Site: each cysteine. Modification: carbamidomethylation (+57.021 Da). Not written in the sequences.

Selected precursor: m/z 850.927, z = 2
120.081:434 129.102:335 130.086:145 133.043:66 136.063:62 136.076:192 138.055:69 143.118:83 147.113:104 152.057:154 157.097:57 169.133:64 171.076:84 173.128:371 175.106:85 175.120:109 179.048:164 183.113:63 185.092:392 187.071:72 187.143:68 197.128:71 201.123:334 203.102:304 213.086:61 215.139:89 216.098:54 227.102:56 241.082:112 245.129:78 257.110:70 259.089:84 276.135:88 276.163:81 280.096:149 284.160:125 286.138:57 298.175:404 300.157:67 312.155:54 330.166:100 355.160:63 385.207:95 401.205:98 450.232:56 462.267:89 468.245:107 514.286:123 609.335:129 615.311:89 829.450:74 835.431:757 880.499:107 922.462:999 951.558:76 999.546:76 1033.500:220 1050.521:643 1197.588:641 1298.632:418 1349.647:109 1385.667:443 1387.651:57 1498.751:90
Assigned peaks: 175.120 (y1) | 462.267 (y4) | 609.335 (y5) | 835.431 (y7) | 922.462 (y8) | 1050.521 (y9) | 1197.588 (y10) | 1298.632 (y11) | 1385.667 (y12) | 1498.751 (y13) | 203.102 (b2) | 1033.500 (y9-NH3) | 185.092 (b2-H2O) | 298.175 (b3-H2O) | 385.207 (b4-H2O) | 175.106 (a2) | 173.128 (internal-LS-CO) | 183.113 (internal-LS-H2O) | 187.143 (internal-TL-CO) | 197.128 (internal-TL-H2O) | 201.123 (internal-LS) | 215.139 (internal-TL) | 216.098 (internal-QS) | 227.102 (internal-PE) | 276.135 (internal-FQ) | 120.081 (Imm-F)
Proposed sequence: TTLSTFQSPEFSVTR
How sure: 99%
Other candidates: none
Modifications: none; Matched intensity: 67%; Protein: Sorting nexin-5 (Snx5, Q9D8U8); Precursor neutral mass: 1699.839 Da

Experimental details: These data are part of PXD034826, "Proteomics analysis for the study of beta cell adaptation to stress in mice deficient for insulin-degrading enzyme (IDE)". The sample was prepared from Mus musculus. The sample: strain: NOD; material: pancreatic islets. For digestion, trypsin was used. Which instrument? timsTOF. The peak lists were processed by MaxQuant, which moves fragments of known charge to their 1+ m/z.